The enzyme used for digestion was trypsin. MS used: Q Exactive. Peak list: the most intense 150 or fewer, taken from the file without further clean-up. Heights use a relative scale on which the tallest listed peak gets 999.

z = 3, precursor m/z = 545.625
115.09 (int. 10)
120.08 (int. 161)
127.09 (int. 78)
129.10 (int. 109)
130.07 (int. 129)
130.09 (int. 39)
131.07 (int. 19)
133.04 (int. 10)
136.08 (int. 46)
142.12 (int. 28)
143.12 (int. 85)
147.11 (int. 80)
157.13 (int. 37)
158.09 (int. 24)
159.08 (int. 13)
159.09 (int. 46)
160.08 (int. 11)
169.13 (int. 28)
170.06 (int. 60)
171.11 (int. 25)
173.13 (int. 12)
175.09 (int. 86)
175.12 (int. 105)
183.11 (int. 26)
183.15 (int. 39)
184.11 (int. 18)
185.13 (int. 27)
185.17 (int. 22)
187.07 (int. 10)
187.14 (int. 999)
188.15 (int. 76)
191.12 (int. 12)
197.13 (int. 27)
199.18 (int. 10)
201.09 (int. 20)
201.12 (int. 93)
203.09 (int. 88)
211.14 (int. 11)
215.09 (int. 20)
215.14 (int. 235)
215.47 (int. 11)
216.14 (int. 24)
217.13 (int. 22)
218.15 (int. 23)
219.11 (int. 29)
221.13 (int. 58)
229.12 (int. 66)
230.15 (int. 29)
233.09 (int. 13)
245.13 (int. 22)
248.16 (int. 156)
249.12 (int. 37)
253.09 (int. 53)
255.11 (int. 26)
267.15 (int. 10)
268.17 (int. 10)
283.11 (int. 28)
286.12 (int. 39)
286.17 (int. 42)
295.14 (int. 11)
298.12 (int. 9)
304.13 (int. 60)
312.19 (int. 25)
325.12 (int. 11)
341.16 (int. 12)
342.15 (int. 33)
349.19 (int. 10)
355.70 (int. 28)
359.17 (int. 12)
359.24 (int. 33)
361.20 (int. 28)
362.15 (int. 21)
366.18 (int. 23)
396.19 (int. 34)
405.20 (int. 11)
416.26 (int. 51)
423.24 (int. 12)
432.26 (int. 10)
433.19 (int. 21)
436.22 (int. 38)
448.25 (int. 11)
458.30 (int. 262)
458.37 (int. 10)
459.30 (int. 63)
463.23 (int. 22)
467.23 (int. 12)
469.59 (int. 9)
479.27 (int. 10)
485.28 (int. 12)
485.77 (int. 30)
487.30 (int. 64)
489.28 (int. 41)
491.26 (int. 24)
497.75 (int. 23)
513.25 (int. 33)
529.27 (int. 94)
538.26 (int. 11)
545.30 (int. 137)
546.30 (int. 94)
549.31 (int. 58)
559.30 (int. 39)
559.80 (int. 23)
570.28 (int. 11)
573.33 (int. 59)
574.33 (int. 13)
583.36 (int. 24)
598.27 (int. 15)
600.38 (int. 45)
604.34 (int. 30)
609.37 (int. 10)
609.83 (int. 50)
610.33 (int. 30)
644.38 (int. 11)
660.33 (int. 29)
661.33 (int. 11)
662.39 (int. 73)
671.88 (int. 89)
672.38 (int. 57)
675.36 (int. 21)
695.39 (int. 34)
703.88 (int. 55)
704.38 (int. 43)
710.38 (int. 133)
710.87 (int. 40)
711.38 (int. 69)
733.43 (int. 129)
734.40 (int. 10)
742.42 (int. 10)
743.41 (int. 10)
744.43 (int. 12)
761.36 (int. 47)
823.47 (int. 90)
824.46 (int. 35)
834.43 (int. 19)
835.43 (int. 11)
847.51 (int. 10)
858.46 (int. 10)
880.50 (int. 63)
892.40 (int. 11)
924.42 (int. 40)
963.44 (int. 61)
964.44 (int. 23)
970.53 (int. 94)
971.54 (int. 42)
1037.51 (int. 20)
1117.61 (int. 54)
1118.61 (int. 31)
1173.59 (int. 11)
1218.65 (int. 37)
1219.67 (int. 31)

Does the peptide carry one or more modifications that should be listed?
No, nothing to report.

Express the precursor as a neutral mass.
1633.853 Da, i.e. (m/z − 1.00728) × 3.

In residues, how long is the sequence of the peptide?
Residue count: 14.

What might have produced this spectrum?
TLAMTFFIHDPITK
Est. probability: 0.99

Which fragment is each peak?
[(120.08, "imm. F"), (129.10, "y1-H2O+"), (130.09, "y1-NH3+"), (147.11, "y1+"), (157.13, "int LA-CO"), (175.09, "int AM-CO"), (183.15, "int PI-CO"), (185.13, "int LA"), (187.14, "a2+"), (188.15, "a2+ M+1"), (197.13, "b2-H2O+"), (203.09, "int AM"), (211.14, "int PI"), (215.09, "int MT-H2O"), (215.14, "b2+"), (216.14, "b2+ M+1"), (221.13, "int TF-CO"), (230.15, "y2-H2O+"), (233.09, "int MT"), (248.16, "y2+"), (249.12, "int TF"), (253.09, "int HD"), (267.15, "int FF-CO"), (268.17, "b3-H2O+"), (286.12, "int AMT-H2O"), (286.17, "b3+"), (295.14, "int FF"), (304.13, "int AMT"), (312.19, "int PIT"), (355.70, "y6++"), (366.18, "int IHD"), (396.19, "int TFF"), (458.30, "y4+"), (459.30, "y4+ M+1"), (463.23, "int IHDP"), (485.77, "y8++"), (513.25, "int FIHD"), (559.30, "y9++"), (559.80, "y9++ M+1"), (573.33, "y5+"), (574.33, "y5+ M+1"), (609.83, "y10++"), (610.33, "y10++ M+1"), (675.36, "y11++"), (710.38, "y6+"), (710.87, "y12++"), (823.47, "y7+"), (970.53, "y8+"), (971.54, "y8+ M+1"), (1117.61, "y9+"), (1118.61, "y9+ M+1"), (1218.65, "y10+")]
Probably co-isolated: WHAEITDALLAGALR (3+), giving y1+ 175.12, y3+ 359.24, y4+ 416.26, y5+ 487.30, y6+ 600.38, b8+ 924.42, b9+ 1037.51